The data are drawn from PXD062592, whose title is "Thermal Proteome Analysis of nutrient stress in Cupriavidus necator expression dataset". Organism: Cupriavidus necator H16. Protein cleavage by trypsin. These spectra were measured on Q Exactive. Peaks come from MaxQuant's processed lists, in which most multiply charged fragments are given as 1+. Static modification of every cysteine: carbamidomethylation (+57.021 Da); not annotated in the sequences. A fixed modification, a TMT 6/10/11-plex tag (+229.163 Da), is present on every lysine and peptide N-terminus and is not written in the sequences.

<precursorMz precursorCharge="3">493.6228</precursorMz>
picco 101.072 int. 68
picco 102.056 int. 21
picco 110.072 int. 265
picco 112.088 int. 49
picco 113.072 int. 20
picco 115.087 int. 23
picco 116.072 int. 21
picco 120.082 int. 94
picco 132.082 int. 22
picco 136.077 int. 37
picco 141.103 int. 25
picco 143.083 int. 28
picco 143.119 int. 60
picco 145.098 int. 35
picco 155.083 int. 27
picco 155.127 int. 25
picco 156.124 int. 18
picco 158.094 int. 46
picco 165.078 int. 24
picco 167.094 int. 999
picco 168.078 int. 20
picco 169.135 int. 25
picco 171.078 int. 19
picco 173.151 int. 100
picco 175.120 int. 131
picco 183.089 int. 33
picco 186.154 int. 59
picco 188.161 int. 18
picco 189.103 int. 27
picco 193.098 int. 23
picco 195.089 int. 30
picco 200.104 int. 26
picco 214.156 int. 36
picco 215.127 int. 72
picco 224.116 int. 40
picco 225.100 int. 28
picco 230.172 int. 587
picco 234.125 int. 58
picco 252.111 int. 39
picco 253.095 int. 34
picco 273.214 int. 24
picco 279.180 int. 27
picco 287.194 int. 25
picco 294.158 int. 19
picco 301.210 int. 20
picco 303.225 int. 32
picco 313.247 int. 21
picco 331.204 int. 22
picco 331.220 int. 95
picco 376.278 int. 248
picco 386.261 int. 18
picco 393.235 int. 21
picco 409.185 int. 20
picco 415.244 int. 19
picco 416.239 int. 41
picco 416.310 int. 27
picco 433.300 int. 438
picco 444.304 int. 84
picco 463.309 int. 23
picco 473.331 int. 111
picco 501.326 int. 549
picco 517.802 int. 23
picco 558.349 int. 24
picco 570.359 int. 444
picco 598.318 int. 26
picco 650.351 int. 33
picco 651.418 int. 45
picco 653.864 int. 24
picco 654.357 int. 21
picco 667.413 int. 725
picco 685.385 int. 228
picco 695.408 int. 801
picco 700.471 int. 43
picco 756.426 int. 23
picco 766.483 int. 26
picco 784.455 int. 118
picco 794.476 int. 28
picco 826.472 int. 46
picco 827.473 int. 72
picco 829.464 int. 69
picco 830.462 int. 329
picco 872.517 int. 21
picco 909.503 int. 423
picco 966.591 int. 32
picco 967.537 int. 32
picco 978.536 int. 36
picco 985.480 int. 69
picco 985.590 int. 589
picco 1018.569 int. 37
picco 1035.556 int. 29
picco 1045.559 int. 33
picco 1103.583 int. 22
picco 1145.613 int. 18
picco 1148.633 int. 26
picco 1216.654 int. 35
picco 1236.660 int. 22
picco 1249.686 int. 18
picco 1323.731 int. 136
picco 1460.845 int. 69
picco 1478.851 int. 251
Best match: GTIGHVDHGK - confident
Modifications: only the fixed ones; Elemental formula: C59[13C]8H109N17[15N]2O18; Mass error: +4.0 ppm; Intensity explained: 53%; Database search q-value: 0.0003; Source protein: Elongation factor Tu (tuf1, Q0K5Z9); Species: Cupriavidus necator; Peptide ends: one end was not made by the enzyme; Residues the ladder does not order: T2-I3
Fragment ions:
* 376.278 = y(1)
* 433.300 = y(2)
* 570.359 = y(3)
* 685.385 = y(4)
* 784.455 = y(5)
* 978.536 = y(7)
* 287.194 = b(1)
* 501.326 = b(3)
* 558.349 = b(4)
* 695.408 = b(5)
* 794.476 = b(6)
* 909.503 = b(7)
* 1103.583 = b(9)
* 473.331 = a(3)
* 667.413 = a(5)
* 766.483 = a(6)
* 1478.851 = p
* 294.158 = internal GHV
* 409.185 = internal GHVD
* 110.072 = Imm-H
* 230.172 = tag ion